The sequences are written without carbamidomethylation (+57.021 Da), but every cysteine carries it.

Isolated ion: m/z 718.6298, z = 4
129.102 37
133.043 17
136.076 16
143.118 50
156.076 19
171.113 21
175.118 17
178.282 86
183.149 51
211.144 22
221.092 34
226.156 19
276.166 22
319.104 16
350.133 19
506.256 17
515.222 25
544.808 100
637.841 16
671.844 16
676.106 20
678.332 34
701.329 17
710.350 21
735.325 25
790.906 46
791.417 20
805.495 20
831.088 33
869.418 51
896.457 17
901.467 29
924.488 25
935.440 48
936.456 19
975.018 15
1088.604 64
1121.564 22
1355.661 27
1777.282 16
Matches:
1. AVPLNASKQDGPLPKPHSVSLNDTETR (prob. 90%)
PTMs: none | Molecular formula: C123H203N37O42 | Calculated monoisotopic mass: 2870.4886 Da | Precursor mass error: +0.5 ppm | Source protein: Vesicle-associated membrane protein-associated protein A (Vapa, Q9WV55) | Neutral mass: 2870.490 Da | Residues whose order the peaks leave open: A1-V2, P3-L4, N5-D10, G11-L13, P14-K15, P16-V19, S20-L21, N22-D23, T24-E25
Ions assigned: a2 (143.118), y8 (935.440), y14++ (790.906), y12++ (678.332), y23+++ (831.088), y12 (1355.661), y6 (735.325), y17++ (924.488), y2 (276.166), b2 (171.113), y25++++ (676.106), y1 (175.118), y4 (506.256), b13-NH3++ (637.841)

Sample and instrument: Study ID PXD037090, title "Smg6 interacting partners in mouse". organism=Mus musculus. Sample conditions: material: chromatoid body from testis; genotype: Smg6 germ-cell conditional knockout (Ngn3-Cre); extract: DDX4 immunoprecipitation (chromatoid body isolation). Protein cleavage by trypsin. Which instrument and fragmentation? LTQ Orbitrap Elite and HCD.